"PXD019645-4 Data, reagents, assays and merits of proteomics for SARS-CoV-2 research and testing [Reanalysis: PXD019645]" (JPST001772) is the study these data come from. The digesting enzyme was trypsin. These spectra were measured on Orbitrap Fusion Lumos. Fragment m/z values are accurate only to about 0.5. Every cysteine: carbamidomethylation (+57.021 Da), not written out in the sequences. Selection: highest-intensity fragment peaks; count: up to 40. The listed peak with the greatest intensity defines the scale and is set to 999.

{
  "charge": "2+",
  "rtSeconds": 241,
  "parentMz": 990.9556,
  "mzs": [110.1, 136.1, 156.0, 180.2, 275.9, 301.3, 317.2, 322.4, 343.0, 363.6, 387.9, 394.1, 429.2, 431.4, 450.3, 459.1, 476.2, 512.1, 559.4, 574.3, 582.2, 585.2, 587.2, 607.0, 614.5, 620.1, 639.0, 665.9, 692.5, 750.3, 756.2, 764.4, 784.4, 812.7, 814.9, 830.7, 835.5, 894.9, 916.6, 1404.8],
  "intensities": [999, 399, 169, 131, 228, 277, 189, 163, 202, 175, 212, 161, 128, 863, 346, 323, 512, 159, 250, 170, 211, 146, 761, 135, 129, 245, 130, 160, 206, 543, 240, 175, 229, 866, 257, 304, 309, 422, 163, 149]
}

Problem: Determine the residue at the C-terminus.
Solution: K (lysine).

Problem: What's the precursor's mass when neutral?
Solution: A neutral mass of 1979.897 Da follows from (m/z − 1.00728) × 2.

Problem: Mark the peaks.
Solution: 110.1 -> Imm-H, 136.1 -> Imm-Y, 450.3 -> y4, 459.1 -> b4, 587.2 -> y5 or b5, 750.3 -> b6, 830.7 -> y14^2+

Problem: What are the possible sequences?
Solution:
1. SAYHQYLQTSQSHSSEK	0.99

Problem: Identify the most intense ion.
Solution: You are looking at Imm-H at m/z 110.1, which corresponds to the immonium ion of histidine.